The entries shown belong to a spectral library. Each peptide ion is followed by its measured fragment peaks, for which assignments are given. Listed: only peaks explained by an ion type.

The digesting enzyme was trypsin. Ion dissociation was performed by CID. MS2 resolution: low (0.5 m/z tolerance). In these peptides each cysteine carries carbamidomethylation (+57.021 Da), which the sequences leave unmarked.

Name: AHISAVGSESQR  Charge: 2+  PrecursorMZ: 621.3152
	208.95:760 [b2]
	321.94:544 [b3]
	579.12:599 [b6]
	606.00:382 [y5]
	613.16:866 [precursor-NH3^2]
	663.06:874 [y6]
	762.17:620 [y7]
	833.07:294 [y8]
	920.09:1000 [y9]
	921.10:562 [y9 iso1]
	1033.20:625 [y10]
	1034.23:326 [y10 iso1]
Confidence in the match: 99%

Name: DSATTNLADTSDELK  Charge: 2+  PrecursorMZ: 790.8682
	591.07:337 [y5]
	685.06:239 [b7-H2O]
	686.06:294 [b7-NH3]
	689.71:247 [y13^2]
	692.06:353 [y6]
	703.11:478 [b7]
	756.07:346 [b8-H2O]
	781.52:384 [precursor-H2O^2]
	807.14:735 [y7]
	808.12:450 [y7 iso1]
	878.18:1000 [y8]
	879.22:569 [y8 iso1]
	991.24:355 [y9]
	992.17:245 [y9 iso1]
	1105.21:298 [y10]
	1106.13:225 [y10 iso1]
Confidence in the match: 99%